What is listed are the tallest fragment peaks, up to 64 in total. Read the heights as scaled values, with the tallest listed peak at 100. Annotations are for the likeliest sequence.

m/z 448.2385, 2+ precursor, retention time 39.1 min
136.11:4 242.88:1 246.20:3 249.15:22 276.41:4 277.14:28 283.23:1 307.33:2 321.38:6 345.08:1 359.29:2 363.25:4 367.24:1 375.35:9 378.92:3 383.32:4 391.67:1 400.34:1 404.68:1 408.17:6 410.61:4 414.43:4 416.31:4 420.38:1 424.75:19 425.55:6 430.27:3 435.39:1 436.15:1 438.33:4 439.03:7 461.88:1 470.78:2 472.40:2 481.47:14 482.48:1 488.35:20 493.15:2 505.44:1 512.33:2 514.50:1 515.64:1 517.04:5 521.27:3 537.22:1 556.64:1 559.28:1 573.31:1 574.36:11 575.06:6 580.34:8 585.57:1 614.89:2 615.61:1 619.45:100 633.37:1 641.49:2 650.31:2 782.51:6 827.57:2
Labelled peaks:
- 246.20: y2 +AR
- 375.35: y3 +E
- 488.35: y4 +I
- 619.45: y5 +M
- 782.51: y6 +Y
- 277.14: b2 +IY
- 408.17: b3 +M
- 521.27: b4 +I
- 249.15: a2
- 136.11: Imm-Y
Interpretation: IYMIEAR
Chance of being right: 0.98
Modifications: none | Calculated mass: 894.4633 Da | Cleavages seen: 5 of 6 | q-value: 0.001 | Order not fixed by the main ion series: A6-R7

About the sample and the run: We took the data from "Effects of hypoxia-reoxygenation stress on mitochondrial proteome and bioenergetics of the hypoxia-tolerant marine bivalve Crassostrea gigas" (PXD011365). The sample originates from Magallana gigas. Proteins were cut into peptides with trypsin. Fragmentation method: CID. Fragments were measured at unit resolution, so match them within 0.5 m/z.